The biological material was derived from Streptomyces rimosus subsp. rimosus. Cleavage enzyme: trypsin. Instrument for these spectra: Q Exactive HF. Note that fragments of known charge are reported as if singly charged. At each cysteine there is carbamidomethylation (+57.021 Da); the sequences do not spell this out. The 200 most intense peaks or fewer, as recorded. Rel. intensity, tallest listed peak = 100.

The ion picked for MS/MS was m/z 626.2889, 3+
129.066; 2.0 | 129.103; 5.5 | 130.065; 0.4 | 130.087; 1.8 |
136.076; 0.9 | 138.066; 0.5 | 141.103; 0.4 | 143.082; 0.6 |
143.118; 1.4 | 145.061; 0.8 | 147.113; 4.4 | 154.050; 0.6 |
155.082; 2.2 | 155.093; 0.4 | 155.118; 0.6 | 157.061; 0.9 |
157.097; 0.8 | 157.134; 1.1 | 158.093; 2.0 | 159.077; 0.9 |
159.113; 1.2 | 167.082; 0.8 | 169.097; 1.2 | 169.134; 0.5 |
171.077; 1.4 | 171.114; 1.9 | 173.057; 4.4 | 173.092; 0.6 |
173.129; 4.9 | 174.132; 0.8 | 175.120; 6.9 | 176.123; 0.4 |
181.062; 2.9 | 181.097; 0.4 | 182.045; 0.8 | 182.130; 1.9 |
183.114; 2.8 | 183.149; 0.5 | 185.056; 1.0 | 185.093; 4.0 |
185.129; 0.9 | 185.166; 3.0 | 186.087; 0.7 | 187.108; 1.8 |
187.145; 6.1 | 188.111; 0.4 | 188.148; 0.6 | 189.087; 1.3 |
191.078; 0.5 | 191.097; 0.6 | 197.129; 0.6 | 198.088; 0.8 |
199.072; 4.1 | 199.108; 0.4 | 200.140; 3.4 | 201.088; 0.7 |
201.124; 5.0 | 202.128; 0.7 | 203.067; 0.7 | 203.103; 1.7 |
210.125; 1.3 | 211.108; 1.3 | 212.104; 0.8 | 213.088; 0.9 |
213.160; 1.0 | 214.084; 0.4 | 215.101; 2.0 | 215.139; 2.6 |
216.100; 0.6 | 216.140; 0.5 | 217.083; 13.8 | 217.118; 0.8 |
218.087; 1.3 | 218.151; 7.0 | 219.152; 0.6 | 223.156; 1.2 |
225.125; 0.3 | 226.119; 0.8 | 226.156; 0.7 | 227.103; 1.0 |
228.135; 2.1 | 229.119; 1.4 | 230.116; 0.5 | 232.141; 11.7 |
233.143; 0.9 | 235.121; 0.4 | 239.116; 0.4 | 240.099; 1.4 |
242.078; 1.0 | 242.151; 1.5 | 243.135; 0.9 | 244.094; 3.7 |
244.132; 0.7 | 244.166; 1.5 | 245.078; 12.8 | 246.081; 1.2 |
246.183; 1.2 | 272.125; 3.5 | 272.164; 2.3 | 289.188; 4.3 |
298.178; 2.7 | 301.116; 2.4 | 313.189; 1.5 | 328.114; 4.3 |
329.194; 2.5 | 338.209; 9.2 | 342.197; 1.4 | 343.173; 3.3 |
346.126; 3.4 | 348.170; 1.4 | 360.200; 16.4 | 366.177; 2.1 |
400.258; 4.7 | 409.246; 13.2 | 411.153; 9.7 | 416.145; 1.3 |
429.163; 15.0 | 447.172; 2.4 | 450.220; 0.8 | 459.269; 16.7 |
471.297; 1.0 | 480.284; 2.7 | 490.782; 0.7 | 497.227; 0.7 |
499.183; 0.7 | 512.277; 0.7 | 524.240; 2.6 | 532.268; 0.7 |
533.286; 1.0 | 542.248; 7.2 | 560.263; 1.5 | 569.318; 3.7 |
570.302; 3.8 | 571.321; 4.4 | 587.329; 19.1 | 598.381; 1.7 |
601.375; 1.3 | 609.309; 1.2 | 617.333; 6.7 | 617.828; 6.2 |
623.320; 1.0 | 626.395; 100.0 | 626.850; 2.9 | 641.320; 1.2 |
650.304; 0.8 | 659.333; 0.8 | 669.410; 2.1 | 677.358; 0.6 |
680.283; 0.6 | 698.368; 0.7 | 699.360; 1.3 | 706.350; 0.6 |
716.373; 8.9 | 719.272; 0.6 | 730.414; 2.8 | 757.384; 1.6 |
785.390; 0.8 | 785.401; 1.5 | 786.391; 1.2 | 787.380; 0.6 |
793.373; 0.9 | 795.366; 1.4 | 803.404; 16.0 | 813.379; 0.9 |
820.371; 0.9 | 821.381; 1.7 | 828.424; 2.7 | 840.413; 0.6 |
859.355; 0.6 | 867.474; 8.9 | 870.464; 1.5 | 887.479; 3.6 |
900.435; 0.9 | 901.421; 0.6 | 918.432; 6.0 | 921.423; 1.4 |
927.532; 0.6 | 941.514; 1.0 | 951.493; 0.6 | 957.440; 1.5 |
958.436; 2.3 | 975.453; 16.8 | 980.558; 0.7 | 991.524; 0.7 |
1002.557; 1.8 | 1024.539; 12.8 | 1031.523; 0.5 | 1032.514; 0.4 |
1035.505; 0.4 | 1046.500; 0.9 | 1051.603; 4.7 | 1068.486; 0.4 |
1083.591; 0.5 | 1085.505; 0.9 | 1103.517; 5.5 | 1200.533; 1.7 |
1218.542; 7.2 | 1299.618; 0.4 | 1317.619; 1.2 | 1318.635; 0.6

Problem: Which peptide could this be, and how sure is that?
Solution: DETTIVDGAGDSEQVQGR (99%)

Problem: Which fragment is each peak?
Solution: y5 = 587.329, y9 = 975.453, y4 = 459.269, y3 = 360.200, y7 = 803.404, b4-H2O = 429.163, a2 = 217.083, b2 = 245.078, y2 = 232.141, y6 = 716.373, b5-H2O = 542.248, y12 = 1218.542, y1 = 175.120, internal TI-CO = 187.145, y8 = 918.432, y11 = 1103.517, internal DG = 173.057, b3-H2O = 328.114, internal TT-H2O = 185.093, y5-NH3 = 570.302, internal DGA = 244.094, internal VDG = 272.125, internal QV-CO = 200.140, b3 = 346.126, y3-NH3 = 343.173, internal IV-CO = 185.166, internal TI = 215.139, b4 = 447.172, internal DGAG = 301.116, y9-NH3 = 958.436, internal QV = 228.135, y1-NH3 = 158.093, internal GA = 129.066, y12-H2O = 1200.533, internal TT = 203.103, y9-H2O = 957.440, b5 = 560.263, y7-H2O = 785.401, a2 13C = 218.087, y13 = 1317.619, b2 13C = 246.081, b6-H2O = 641.320, internal IV = 213.160, internal DS-H2O = 185.056, y11-H2O = 1085.505, y10 = 1046.500, y2 13C = 233.143, b6 = 659.333, internal DG-CO = 145.061, y13-H2O(2+) = 650.304, internal QG = 186.087, internal DS = 203.067, internal TI-H2O = 197.129, internal TI-CO 13C = 188.148, internal TI 13C = 216.140, y1 13C = 176.123